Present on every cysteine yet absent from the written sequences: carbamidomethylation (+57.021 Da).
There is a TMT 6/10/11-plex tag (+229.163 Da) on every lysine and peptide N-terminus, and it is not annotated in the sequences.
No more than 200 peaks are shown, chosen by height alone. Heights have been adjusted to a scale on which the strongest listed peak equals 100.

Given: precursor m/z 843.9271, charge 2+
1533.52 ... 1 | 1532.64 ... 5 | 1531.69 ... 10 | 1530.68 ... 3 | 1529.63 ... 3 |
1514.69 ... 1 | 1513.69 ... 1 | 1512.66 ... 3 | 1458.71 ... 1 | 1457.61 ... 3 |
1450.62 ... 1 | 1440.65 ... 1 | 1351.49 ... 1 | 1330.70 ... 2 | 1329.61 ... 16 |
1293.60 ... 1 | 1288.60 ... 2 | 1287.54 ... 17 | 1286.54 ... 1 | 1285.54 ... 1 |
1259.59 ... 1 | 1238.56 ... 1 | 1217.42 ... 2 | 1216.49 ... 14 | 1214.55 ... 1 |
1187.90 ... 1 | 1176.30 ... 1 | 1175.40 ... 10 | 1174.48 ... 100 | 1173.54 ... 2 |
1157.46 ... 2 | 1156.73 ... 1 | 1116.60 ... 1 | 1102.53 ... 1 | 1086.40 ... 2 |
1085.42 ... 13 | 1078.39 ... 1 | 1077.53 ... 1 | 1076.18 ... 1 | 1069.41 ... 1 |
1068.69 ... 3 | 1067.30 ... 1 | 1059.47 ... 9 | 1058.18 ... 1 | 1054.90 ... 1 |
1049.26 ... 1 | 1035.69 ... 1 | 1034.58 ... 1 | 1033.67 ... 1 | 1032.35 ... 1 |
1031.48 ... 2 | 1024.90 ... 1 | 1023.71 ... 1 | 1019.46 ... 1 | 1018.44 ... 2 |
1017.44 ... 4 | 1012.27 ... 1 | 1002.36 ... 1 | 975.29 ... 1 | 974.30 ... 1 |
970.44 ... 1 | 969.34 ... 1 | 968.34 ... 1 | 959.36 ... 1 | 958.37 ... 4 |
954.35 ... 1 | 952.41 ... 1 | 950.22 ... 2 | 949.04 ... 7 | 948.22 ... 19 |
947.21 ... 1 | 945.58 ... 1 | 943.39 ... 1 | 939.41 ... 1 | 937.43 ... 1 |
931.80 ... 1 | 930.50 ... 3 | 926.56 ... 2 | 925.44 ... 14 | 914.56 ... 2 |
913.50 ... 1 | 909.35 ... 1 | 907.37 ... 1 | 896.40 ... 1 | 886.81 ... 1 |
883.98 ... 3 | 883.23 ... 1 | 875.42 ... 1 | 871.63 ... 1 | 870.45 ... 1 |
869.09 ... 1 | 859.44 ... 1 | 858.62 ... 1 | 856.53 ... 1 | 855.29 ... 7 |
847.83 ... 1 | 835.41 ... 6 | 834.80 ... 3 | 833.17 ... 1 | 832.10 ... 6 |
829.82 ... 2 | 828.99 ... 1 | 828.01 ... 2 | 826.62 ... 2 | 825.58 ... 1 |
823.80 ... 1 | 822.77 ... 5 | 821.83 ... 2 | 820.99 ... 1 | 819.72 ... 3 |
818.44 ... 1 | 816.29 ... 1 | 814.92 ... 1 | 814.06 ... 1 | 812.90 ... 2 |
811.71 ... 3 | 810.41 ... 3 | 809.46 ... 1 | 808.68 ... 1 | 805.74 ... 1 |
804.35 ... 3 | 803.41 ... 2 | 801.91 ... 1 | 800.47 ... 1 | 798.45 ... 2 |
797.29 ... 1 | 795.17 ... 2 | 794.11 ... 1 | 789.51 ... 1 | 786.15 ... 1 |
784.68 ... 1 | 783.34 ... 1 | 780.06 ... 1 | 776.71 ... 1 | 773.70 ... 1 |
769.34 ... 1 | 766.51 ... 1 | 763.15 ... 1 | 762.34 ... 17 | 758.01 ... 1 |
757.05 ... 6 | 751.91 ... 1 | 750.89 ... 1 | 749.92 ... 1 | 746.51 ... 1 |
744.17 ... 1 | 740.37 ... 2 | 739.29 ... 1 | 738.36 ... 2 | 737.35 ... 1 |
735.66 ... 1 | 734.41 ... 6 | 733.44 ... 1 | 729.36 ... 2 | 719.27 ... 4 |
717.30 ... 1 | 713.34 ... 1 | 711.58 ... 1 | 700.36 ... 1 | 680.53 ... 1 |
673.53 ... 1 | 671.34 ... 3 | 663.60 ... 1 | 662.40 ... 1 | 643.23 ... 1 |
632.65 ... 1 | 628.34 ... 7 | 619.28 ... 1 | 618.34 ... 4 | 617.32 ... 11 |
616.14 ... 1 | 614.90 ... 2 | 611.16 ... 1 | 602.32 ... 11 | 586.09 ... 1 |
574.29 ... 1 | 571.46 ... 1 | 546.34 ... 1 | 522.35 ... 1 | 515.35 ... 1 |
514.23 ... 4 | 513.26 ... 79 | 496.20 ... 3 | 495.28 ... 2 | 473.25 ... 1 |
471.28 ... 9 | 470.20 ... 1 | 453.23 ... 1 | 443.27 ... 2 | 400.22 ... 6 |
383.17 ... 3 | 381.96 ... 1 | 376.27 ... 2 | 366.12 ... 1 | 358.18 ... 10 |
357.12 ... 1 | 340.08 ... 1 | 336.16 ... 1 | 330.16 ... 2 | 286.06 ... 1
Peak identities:
- a1, 330.16
- b1, 358.18
- y3-NH3, 383.17
- y3, 400.22
- a2, 443.27
- b2, 471.28
- y4-NH3, 496.20
- y4, 513.26
- y4 iso1, 514.23
- b3, 602.32
- y5, 628.34
- a4, 734.41
- y6-NH3, 740.37
- b4, 762.34
- b4 iso1, 763.15
- y7-H2O, 810.41
- y8, 925.44
- y8 iso1, 926.56
- b6, 930.50
- a7, 1031.48
- b7, 1059.47
- y9, 1085.42
- y9 iso1, 1086.40
- b8, 1174.48
- b8 iso1, 1175.40
- y10, 1216.49
- y10 iso1, 1217.42
- b9, 1287.54
- b9 iso1, 1288.60
- y11, 1329.61
- y11 iso1, 1330.70
- b11, 1512.66
- b11 iso1, 1513.69
Call: QLMCPAEDLPQR
Posterior probability: 0.99
Mods: only the fixed ones | Molecular formula: C68[13C]4H120N19[15N]O22S2 | Calculated mass: 1685.8432 Da | Matched intensity: 56% | Bonds covered: 9 of 11 | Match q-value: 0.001 | Precursor neutral mass: 1685.840 Da | Order not fixed by the main ion series: P5-A6, P10-Q11

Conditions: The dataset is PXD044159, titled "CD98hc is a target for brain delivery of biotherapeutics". The sample material stems from Homo sapiens. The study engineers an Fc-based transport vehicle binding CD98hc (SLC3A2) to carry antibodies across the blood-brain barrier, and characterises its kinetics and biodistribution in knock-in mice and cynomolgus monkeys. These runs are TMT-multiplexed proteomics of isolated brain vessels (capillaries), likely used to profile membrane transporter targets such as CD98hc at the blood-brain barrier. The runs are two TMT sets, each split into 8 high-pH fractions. Proteins were subjected to digestion with trypsin. The peptide ions were fragmented by CID; the mass spectrometer was Orbitrap Fusion. Expect fragment mass errors of up to 0.5 m/z.